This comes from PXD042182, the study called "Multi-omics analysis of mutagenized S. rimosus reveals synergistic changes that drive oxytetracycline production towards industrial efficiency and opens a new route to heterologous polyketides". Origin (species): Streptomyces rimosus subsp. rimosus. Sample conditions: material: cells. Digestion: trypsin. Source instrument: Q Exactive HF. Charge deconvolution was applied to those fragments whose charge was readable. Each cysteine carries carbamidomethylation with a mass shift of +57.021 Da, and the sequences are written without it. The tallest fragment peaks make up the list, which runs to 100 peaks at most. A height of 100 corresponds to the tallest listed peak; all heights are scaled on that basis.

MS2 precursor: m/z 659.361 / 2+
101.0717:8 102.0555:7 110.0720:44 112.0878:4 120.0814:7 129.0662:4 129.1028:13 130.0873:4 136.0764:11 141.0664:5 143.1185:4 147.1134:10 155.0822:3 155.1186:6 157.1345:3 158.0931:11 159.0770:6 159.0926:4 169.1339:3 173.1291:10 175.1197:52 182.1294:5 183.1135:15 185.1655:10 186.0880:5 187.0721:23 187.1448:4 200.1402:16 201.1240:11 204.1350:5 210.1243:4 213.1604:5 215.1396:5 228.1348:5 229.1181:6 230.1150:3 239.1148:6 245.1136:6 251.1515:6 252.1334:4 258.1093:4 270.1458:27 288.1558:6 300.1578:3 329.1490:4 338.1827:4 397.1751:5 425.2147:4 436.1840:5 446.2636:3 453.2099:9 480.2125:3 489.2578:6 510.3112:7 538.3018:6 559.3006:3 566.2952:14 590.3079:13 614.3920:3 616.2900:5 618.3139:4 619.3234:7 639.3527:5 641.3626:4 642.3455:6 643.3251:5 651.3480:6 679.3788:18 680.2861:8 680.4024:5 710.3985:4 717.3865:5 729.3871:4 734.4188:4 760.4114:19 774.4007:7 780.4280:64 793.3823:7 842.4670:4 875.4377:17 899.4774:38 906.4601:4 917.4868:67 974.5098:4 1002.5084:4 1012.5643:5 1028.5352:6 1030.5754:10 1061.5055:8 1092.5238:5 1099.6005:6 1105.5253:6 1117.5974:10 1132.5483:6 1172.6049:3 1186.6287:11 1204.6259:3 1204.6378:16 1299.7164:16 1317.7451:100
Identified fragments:
- y1 +R, 175.12
- y3 +YD, 453.21
- y4 +I, 566.30
- y5 +L, 679.38
- y6 +T, 780.43
- y7 +H, 917.49
- y8 +L, 1030.58
- y9 +S, 1117.60
- y9(2+), 559.30
- y10 +S, 1204.64
- b2 +LS, 201.12
- b3 +S, 288.16
- b5 +LH, 538.30
- b6 +T, 639.35
- y1-NH3, 158.09
- y3-NH3, 436.18
- y7-H2O, 899.48
- y8-H2O, 1012.56
- y9-H2O, 1099.60
- y10-H2O, 1186.63
- b2-H2O, 183.11
- b3-H2O, 270.15
- b7-H2O, 734.42
- a2, 173.13
- internal TL-CO, 187.14
- internal TL, 215.14
- internal HT, 239.11
- internal LH, 251.15
- internal SLH, 338.18
- internal SSLH, 425.21
- imm. H, 110.07
- imm. R-NH3, 112.09
- imm. Y, 136.08
Likeliest peptide: LSSLHTLIYDR
Match probability: 0.99
Competing matches: none
Calculated monoisotopic mass: 1316.7089 Da
Intensity explained: 50%
Cleavages seen: 9 of 10
Species: Streptomyces rimosus
Measured neutral mass: 1316.707 Da
Residues whose order the peaks leave open: Y9-D10